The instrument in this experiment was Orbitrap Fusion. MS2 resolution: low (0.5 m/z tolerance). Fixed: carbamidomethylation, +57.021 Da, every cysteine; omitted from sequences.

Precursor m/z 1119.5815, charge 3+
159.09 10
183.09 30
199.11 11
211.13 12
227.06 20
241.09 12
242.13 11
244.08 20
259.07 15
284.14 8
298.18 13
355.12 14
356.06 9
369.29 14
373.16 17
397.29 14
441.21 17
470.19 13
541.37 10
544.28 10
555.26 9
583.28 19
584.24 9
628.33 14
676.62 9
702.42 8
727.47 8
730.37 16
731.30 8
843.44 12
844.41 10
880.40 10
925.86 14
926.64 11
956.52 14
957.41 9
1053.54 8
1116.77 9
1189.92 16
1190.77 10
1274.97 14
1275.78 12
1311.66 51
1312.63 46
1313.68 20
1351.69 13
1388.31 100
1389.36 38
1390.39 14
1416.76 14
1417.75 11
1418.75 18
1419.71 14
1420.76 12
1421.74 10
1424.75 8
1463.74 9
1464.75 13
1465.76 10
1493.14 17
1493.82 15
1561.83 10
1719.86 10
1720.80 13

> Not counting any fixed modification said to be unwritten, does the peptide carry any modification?
Yes, list a heavy SILAC label on K30.

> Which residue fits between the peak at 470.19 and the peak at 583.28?
Gap 113.09: leucine or isoleucine (L/I), residue mass 113.08.

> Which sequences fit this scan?
GGEEPLPEGLFWLLVTGHIPTEEQVSWLSK[+8.0142]
ID confidence: 99%
Lower-ranked matches: none

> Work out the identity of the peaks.
159.09 [immonium W] | 242.13 [y2] | 244.08 [b3] | 355.12 [b4-H2O or y3] | 373.16 [b4] | 470.19 [b5] | 541.37 [y4] | 555.26 [a6] | 583.28 [b6] | 584.24 [b6 iso1] | 628.33 [y5] | 727.47 [y6] | 1189.92 [y20++] | 1274.97 [y22++] | 1311.66 [y11] | 1424.75 [y12] | 1561.83 [y13] | 1719.86 [y15]

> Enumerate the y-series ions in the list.
y2, y4, y5, y6, y11, y12, y13, y15, y20 and y22.

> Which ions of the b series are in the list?
b3, b4, b5 and b6.